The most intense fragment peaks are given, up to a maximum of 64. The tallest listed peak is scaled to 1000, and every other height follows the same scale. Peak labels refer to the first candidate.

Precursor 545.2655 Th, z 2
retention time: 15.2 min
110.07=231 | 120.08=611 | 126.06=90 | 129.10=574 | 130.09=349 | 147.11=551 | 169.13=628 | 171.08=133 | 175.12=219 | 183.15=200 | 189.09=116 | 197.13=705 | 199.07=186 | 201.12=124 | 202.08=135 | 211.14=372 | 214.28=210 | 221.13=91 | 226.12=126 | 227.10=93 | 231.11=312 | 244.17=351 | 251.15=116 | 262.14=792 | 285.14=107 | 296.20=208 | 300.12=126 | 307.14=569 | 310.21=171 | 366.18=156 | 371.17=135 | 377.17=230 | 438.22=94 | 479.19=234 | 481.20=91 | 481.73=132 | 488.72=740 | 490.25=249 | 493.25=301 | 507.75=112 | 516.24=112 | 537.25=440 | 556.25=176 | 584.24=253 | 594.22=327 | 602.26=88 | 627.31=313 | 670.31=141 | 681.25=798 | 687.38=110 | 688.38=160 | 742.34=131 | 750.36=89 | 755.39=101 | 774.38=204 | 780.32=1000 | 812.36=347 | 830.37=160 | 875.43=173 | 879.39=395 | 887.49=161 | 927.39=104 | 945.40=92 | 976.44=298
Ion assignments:
mz,ion
147.11,y1 +K
307.14,y2 +C(+57.02)
479.19,y4 +GD
594.22,y5 +N(+0.98)
681.25,y6 +S
780.32,y7 +V
879.39,y8 +V
976.44,y9 +P
488.72,y9²⁺
211.14,b2 +IP
310.21,b3 +V
129.10,y1-H2O
130.09,y1-NH3
183.15,a2
296.20,internal-PVV
Leading candidate: IPVVSN(+0.98)GDC(+57.02)K - 99%
Mods: deamidation on N6 and carbamidomethylation on C9
Elemental formula: C45H76N12O17S
Precursor error: -0.7 ppm
Intensity explained: 40%
Backbone bonds with an ion: 8 of 9
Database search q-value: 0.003
Precursor neutral mass: 1088.516 Da
Residues whose order the peaks leave open: G7-D8

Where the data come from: The sample was prepared from Danio rerio. The sample: material: gastrointestinal tract. The digest was prepared with trypsin. Measured on Q Exactive HF (HCD).